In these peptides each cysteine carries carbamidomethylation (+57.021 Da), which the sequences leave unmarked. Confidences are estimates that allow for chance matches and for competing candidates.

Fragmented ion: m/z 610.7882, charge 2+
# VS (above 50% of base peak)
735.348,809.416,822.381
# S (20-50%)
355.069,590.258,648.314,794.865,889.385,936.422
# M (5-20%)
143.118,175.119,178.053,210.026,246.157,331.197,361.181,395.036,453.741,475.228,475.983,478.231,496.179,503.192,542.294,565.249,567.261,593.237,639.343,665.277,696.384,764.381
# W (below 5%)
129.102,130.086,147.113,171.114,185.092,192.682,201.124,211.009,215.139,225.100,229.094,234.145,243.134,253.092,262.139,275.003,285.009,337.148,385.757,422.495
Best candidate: GINNSSGMVDAR (confident)
PTMs: none | Formula: C47H81N17O19S | Theoretical neutral mass: 1219.5615 Da | Precursor error: +0.3 ppm | Cleavages seen: 8 of 11 | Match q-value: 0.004 | Organism: Homo sapiens | Specificity: one end was not made by the enzyme | Residues the ladder does not order: G1-I2, G7-V9
Labelled peaks: [(143.118, "a2+"), (171.114, "b2+"), (175.119, "y1+"), (229.094, "int(NN)"), (246.157, "y2+"), (361.181, "y3+"), (648.314, "y6+"), (735.348, "y7+"), (822.381, "y8+"), (936.422, "y9+")]

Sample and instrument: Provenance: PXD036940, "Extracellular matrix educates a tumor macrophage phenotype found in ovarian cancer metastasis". The sample was prepared from Homo sapiens. Conditions of this sample: clinical group: ovarian cancer metastasis; extract: ECM enrichment, urea solubilization, trypsin digest. Digestion was done with trypsin. Instrument | Q Exactive.